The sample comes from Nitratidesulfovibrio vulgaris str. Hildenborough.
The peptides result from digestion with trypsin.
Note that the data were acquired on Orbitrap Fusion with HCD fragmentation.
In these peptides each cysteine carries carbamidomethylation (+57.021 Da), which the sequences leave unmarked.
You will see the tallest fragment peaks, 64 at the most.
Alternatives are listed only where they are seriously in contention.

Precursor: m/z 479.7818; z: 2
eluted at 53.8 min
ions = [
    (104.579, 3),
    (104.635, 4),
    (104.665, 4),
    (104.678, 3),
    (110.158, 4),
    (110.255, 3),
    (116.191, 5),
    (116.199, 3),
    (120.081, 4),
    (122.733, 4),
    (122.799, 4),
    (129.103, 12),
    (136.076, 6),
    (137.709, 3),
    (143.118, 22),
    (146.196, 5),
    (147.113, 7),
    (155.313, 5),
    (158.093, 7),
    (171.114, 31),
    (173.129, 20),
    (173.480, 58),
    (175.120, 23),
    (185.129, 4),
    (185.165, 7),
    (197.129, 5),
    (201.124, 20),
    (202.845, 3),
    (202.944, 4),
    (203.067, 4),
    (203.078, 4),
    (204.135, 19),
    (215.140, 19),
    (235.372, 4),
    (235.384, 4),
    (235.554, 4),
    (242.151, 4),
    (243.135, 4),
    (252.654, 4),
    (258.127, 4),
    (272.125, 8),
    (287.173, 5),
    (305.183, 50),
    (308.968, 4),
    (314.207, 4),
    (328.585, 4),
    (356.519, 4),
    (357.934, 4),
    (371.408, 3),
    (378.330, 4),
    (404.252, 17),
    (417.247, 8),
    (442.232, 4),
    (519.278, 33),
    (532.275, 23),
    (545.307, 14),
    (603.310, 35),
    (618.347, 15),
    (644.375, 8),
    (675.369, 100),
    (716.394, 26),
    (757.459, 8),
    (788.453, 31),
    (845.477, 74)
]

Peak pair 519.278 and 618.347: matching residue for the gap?
The interval measures 99.069 and matches valine (V), residue mass 99.068.

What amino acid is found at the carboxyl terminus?
Lysine [K].

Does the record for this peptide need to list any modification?
No.

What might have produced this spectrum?
LGLGVDVTGK
Estimated confidence: 0.99
Competing matches: -

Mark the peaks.
  129.103 y1-H2O
  143.118 a2
  147.113 y1
  171.114 b2
  173.129 int(VT-CO)
  201.124 int(VT)
  204.135 y2
  272.125 int(GVD)
  287.173 y3-H2O
  305.183 y3
  404.252 y4
  519.278 y5
  618.347 y6
  675.369 y7
  788.453 y8
  845.477 y9

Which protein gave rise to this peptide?
Indolepyruvate oxidoreductase subunit IorA (DVU_1951, Q72AP1), residues 315 to 324.